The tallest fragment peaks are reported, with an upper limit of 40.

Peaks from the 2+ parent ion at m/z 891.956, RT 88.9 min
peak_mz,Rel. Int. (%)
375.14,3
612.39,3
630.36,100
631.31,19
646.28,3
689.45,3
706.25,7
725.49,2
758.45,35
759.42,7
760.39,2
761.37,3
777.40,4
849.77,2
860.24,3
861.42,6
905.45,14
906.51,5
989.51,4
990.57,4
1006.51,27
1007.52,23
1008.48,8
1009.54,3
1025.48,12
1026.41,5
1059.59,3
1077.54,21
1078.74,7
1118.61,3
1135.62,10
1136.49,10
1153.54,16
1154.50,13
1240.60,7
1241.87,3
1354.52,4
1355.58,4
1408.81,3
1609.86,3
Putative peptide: DISLNYATFQPGTTVR (99%)
Mods: none; Formula: C79H123N21O26; Theoretical neutral mass: 1781.8948 Da; Explained intensity: 82%; Bond coverage: 8 of 15; Measured neutral mass: 1781.897 Da; Residues whose order the peaks leave open: D1-L4, P11-T13, T14-R16
Peak assignments: {"630.36": "y6", "758.45": "y7", "1006.51": "y9", "1077.54": "y10", "631.31": "y6 M+1", "1153.54": "b10", "905.45": "y8", "1154.50": "b10 M+1", "1025.48": "b9", "1136.49": "b10-NH3", "1135.62": "b10-H2O", "1078.74": "y10 M+1", "706.25": "b6", "1240.60": "y11", "861.42": "b8-NH3", "1026.41": "b9 M+1", "906.51": "y8 M+1", "1354.52": "y12", "1355.58": "y12 M+1", "777.40": "b7", "989.51": "y9-NH3", "1059.59": "y10-H2O", "375.14": "y3", "1408.81": "b13", "725.49": "y13-H2O^2+"}

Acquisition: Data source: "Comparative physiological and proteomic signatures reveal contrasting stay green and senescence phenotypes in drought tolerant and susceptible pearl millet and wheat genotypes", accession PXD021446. Species listed for the study: Triticum aestivum and [Pennisetum] glaucum subsp. monodii. Comparative physiological and proteomic study of drought stress responses in drought-tolerant and susceptible genotypes of pearl millet (843-22B, ICTP8203) and wheat (White Fife, TRI 5630). Roots, leaves and seeds were collected from well-watered control and drought-stressed plants with four biological replicates per condition to define stay-green and senescence proteome signatures. Sample conditions: extract: total protein, SDS-PAGE pre-fractionated, in-gel tryptic digest. The protease here was trypsin. Instrument and fragmentation method: LTQ Orbitrap Elite, CID. Fragment m/z values are accurate only to about 0.5.